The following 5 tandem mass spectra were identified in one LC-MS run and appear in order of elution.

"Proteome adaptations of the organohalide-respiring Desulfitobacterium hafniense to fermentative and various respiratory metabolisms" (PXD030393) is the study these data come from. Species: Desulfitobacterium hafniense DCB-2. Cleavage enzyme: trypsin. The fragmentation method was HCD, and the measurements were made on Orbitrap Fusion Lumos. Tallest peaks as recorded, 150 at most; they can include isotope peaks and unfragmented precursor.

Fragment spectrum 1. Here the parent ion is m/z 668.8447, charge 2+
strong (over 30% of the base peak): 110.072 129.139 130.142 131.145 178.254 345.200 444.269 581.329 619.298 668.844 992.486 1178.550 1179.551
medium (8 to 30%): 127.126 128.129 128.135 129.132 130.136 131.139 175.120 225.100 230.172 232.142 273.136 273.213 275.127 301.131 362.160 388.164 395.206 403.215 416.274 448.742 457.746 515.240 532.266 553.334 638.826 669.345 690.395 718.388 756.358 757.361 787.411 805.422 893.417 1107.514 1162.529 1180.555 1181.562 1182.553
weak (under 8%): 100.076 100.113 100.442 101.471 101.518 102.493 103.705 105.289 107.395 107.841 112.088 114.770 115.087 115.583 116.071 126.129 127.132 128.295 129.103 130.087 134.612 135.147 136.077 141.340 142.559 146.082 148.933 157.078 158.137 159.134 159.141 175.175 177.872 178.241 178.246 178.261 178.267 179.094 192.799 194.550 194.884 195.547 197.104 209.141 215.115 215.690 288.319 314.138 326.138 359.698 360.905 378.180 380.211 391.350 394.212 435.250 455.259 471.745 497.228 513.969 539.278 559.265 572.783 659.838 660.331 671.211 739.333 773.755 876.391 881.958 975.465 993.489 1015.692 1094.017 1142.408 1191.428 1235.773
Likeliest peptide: [TMT6plex]-DVHHSHYGR
Estimated probability: 99%
Close rivals: n/a
Modified residues: a TMT 6/10/11-plex tag on the N-terminus; Calculated mass: 1335.6635 Da; Intensity explained: 68%; Cleavages seen: 8 of 8; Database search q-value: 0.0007; Residues whose order the peaks leave open: none
Fragment matches:
668.844 precursor(2+)
345.200 b(1)
992.486 y(8)
129.139 tag reporter
581.329 b(3)
131.145 tag reporter
130.142 tag reporter
110.072 immonium H
444.269 b(2)
619.298 y(5)
225.100 internal-HS
669.345 precursor(2+) iso1
756.358 y(6)
131.139 tag reporter
127.126 tag reporter
129.132 tag reporter
416.274 a(2)
893.417 y(7)
175.120 y(1)
532.266 y(4)
128.135 tag reporter
718.388 b(4)
805.422 b(5)
130.136 tag reporter
553.334 a(3)
128.129 tag reporter
301.131 internal-HY
230.172 intact tag
515.240 y(4)-NH3
757.361 y(6) iso1
690.395 a(4)
395.206 y(3)
232.142 y(2)
362.160 internal-HHS
275.127 internal-HH
388.164 internal-SHY
273.136 internal-HY-CO
787.411 b(5)-H2O
403.215 b(5)(2+)
471.745 b(6)(2+)
126.129 tag reporter
660.331 precursor-NH3(2+)
659.838 precursor-H2O(2+)
993.489 y(8) iso1
197.104 internal-HS-CO
739.333 y(6)-NH3
975.465 y(8)-NH3
876.391 y(7)-NH3
572.783 b(8)-H2O(2+)
394.212 b(5)-H2O(2+)
359.698 b(4)(2+)
215.115 y(2)-NH3
378.180 y(3)-NH3
136.077 immonium Y
112.088 immonium R-NH3
127.132 tag reporter

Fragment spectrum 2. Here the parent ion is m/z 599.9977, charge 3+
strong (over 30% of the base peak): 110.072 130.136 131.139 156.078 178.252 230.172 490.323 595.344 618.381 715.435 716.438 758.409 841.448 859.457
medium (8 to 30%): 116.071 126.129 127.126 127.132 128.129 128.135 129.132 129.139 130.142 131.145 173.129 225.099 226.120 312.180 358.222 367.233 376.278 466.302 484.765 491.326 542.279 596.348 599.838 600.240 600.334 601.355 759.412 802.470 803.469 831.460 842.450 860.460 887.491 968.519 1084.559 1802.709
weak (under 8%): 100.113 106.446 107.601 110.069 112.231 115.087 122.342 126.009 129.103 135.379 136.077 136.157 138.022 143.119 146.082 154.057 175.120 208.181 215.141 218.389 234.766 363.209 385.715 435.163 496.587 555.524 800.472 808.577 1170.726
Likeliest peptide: [TMT6plex]-HVEYTHSPQGGK[TMT6plex]
Estimated probability: 99%
Close rivals: n/a
Modified residues: a TMT 6/10/11-plex tag on the N-terminus and a TMT 6/10/11-plex tag on K12; Calculated mass: 1796.9575 Da; Intensity explained: 67%; Cleavages seen: 10 of 11; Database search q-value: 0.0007; Residues whose order the peaks leave open: none
Fragment matches:
110.072 immonium H
715.435 y(5)
490.323 y(3)
230.172 intact tag
841.448 b(5)-H2O
859.457 b(5)
595.344 b(3)
758.409 b(4)
618.381 y(4)
130.136 tag reporter
131.139 tag reporter
716.438 y(5) iso1
129.139 tag reporter
129.132 tag reporter
860.460 b(5) iso1
842.450 b(5)-H2O iso1
130.142 tag reporter
802.470 y(6)
466.302 b(2)
367.233 b(1)
128.129 tag reporter
127.126 tag reporter
131.145 tag reporter
128.135 tag reporter
126.129 tag reporter
376.278 y(1)
127.132 tag reporter
803.469 y(6) iso1
226.120 internal-PQ
759.412 b(4) iso1
831.460 a(5)
542.279 b(7)(2+)
491.326 y(3) iso1
358.222 y(5)(2+)
225.099 internal-HS
596.348 b(3) iso1
136.077 immonium Y

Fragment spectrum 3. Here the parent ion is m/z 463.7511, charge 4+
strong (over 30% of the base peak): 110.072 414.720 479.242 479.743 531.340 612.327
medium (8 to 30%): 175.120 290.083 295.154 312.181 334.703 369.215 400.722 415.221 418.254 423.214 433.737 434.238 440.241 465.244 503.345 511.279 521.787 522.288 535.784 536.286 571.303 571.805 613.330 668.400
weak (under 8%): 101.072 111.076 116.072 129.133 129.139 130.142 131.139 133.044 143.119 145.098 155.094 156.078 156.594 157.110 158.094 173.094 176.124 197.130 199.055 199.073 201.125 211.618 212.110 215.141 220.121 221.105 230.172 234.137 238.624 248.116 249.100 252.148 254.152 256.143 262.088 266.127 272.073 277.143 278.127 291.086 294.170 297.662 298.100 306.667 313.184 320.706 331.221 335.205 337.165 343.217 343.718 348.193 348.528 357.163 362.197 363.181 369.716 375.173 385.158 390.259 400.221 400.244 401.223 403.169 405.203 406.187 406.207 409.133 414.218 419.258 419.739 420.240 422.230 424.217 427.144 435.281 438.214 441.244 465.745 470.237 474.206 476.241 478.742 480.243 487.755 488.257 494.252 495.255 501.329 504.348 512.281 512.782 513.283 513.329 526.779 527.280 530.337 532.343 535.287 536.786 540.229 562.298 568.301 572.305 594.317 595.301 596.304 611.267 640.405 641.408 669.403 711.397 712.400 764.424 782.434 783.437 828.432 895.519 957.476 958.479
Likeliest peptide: [TMT6plex]-TSLHC[Carbamidomethyl]EIAVTAQHR
Estimated probability: 99%
Close rivals: n/a
Modified residues: a TMT 6/10/11-plex tag on the N-terminus and carbamidomethylation on C5; Calculated mass: 1850.9624 Da; Intensity explained: 76%; Cleavages seen: 13 of 13; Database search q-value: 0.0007; Residues whose order the peaks leave open: none
Fragment matches:
479.242 b(6)(2+)
479.743 b(6)(2+) iso1
531.340 b(3)
414.720 b(5)(2+)
612.327 y(5)
110.072 immonium H
535.784 b(7)(2+)
511.279 y(4)
175.120 y(1)
668.400 b(4)
334.703 b(4)(2+)
440.241 y(3)
571.303 b(8)(2+)
418.254 b(2)
536.286 b(7)(2+) iso1
312.181 y(2)
415.221 b(5)(2+) iso1
290.083 internal-C[Carbamidomethyl]E
503.345 a(3)
571.805 b(8)(2+) iso1
613.330 y(5) iso1
423.214 y(3)-NH3
295.154 y(2)-NH3
133.044 immonium C(cam)
532.343 b(3) iso1
669.403 b(4) iso1
262.088 internal-C[Carbamidomethyl]E-CO
640.405 a(4)
494.252 y(4)-NH3
711.397 y(6)
512.281 y(4) iso1
782.434 y(7)
403.169 internal-C[Carbamidomethyl]EI
335.205 b(4)(2+) iso1
595.301 y(5)-NH3
145.098 internal-TA-CO
158.094 y(1)-NH3
212.110 y(3)-NH3(2+)
480.243 b(6)(2+) iso2
441.244 y(3) iso1
513.329 b(3)-H2O
331.221 b(1)
306.667 y(5)(2+)
422.230 y(3)-H2O
957.476 b(6)
256.143 y(4)(2+)
390.259 a(2)
594.317 y(5)-H2O
156.594 y(2)(2+)
712.400 y(6) iso1
298.100 internal-HC[Carbamidomethyl]
266.127 internal-QH
526.779 b(7)-H2O(2+)
294.170 y(2)-H2O
474.206 internal-C[Carbamidomethyl]EIA
101.072 immonium Q
419.258 b(2) iso1
783.437 y(7) iso1
400.244 b(2)-H2O
230.172 intact tag
513.283 y(4) iso2
504.348 a(3) iso1
173.094 internal-TA
427.144 internal-HC[Carbamidomethyl]E
337.165 internal-AQH
641.408 a(4) iso1
536.786 b(7)(2+) iso2
313.184 y(2) iso1
130.142 tag reporter
596.304 y(5)-NH3 iso1
895.519 y(8)
129.139 tag reporter
470.237 b(6)-H2O(2+)
438.214 internal-TAQH
828.432 b(5)
424.217 y(3)-NH3 iso1
111.076 immonium H iso1
540.229 internal-LHC[Carbamidomethyl]E
958.479 b(6) iso1
385.158 internal-C[Carbamidomethyl]EI-H2O
562.298 b(8)-H2O(2+)
176.124 y(1) iso1
495.255 y(4)-NH3 iso1
129.133 tag reporter
764.424 y(7)-H2O
201.125 internal-SL
157.110 y(1)-H2O
572.305 b(8)(2+) iso2
131.139 tag reporter
527.280 b(7)-H2O(2+) iso1
291.086 internal-C[Carbamidomethyl]E iso1
272.073 internal-C[Carbamidomethyl]E-H2O
409.133 internal-HC[Carbamidomethyl]E-H2O
297.662 y(5)-H2O(2+)
400.221 internal-VTAQ

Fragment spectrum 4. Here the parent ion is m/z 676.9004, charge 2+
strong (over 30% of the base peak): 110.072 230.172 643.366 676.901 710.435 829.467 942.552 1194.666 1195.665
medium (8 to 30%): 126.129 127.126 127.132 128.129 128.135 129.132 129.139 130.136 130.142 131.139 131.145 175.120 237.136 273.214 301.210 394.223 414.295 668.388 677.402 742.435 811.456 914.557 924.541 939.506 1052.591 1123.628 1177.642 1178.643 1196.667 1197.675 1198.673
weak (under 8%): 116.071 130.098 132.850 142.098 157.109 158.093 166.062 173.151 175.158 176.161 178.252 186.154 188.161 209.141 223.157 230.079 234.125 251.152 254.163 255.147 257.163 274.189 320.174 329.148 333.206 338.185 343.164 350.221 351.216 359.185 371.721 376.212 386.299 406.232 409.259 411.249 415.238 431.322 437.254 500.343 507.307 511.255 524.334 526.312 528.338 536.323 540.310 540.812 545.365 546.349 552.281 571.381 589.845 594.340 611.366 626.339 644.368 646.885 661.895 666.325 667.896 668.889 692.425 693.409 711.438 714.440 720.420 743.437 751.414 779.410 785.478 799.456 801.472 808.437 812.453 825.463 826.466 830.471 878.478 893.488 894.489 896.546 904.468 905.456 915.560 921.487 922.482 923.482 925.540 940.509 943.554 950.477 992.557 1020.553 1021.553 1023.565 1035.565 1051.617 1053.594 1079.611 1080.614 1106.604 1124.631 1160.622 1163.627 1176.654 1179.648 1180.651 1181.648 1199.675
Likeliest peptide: [TMT6plex]-ALNDVSLHVR
Estimated probability: 99%
Close rivals: n/a
Modified residues: a TMT 6/10/11-plex tag on the N-terminus; Calculated mass: 1351.7775 Da; Intensity explained: 77%; Cleavages seen: 9 of 9; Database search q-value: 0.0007; Residues whose order the peaks leave open: none
Fragment matches:
676.901 precursor(2+)
643.366 b(4)
710.435 y(6)
829.467 b(6)
110.072 immonium H
942.552 b(7)
230.172 intact tag
175.120 y(1)
301.210 b(1)
130.142 tag reporter
131.139 tag reporter
129.139 tag reporter
129.132 tag reporter
130.136 tag reporter
1052.591 y(9)
131.145 tag reporter
811.456 b(6)-H2O
677.402 precursor(2+) iso1
128.135 tag reporter
394.223 y(3)-NH3
742.435 b(5)
924.541 b(7)-H2O
273.214 a(1)
939.506 y(8)
127.126 tag reporter
126.129 tag reporter
128.129 tag reporter
127.132 tag reporter
668.388 precursor-NH3(2+)
237.136 internal-HV
914.557 a(7)
414.295 b(2)
209.141 internal-HV-CO
528.338 b(3)
274.189 y(2)
922.482 y(8)-NH3
1079.611 b(8)
825.463 y(7)
611.366 y(5)
411.249 y(3)
540.310 b(8)(2+)
437.254 internal-VSLH
338.185 internal-SLH
711.438 y(6) iso1
1051.617 a(8)
830.471 b(6) iso1
693.409 y(6)-NH3
251.152 internal-LH
386.299 a(2)
158.093 y(1)-NH3
667.896 precursor-H2O(2+)
943.554 b(7) iso1
801.472 a(6)
594.340 y(5)-NH3
257.163 y(2)-NH3
644.368 b(4) iso1
507.307 y(4)-NH3
524.334 y(4)
343.164 internal-LND
1053.594 y(9) iso1
668.889 precursor-NH3(2+) iso1
808.437 y(7)-NH3
714.440 a(5)
1035.565 y(9)-NH3
940.509 y(8) iso1
223.157 internal-LH-CO
692.425 y(6)-H2O
812.453 b(6)-H2O iso1
589.845 b(9)(2+)
350.221 internal-LHV
230.079 internal-ND
320.174 internal-SLH-H2O
923.482 y(8)-NH3 iso1
925.540 b(7)-H2O iso1
626.339 b(4)-NH3
915.560 a(7) iso1
329.148 internal-NDV
540.812 b(8)(2+) iso1
743.437 b(5) iso1
500.343 a(3)
157.109 y(1)-H2O
1080.614 b(8) iso1
826.466 y(7) iso1

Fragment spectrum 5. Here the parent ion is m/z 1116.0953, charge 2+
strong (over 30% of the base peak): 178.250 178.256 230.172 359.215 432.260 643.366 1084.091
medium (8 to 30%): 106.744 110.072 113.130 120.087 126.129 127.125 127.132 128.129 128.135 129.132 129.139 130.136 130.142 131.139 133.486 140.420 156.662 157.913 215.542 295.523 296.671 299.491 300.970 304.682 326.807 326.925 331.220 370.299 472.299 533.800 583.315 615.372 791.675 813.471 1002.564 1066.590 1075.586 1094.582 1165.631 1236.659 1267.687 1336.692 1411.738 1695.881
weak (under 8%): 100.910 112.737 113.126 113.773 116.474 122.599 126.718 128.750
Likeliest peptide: [TMT6plex]-EIGNIGSGHAATALSTM[Oxidation]LSR
Estimated probability: 90%
Close rivals: n/a
Modified residues: a TMT 6/10/11-plex tag on the N-terminus and oxidation on M17; Calculated mass: 2230.1579 Da; Intensity explained: 55%; Cleavages seen: 7 of 19; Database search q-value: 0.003; Residues whose order the peaks leave open: G3-N4, I5-G6, S7-H9, T12-R20
Fragment matches:
643.366 b(4)
359.215 b(1)
1084.091 precursor-CH4SO(2+)
230.172 intact tag
331.220 a(1)
129.132 tag reporter
1411.738 y(15)-CH4SO
1094.582 b(9)
1267.687 y(13)-CH4SO
615.372 a(4)
1695.881 y(18)-CH4SO
130.136 tag reporter
126.129 tag reporter
583.315 b(10)(2+)
127.125 tag reporter
131.139 tag reporter
128.135 tag reporter
472.299 b(2)
1236.659 b(11)
1165.631 b(10)
813.471 b(6)
1002.564 y(10)-CH4SO
127.132 tag reporter
1066.590 a(9)
128.129 tag reporter
129.139 tag reporter
110.072 immonium H
130.142 tag reporter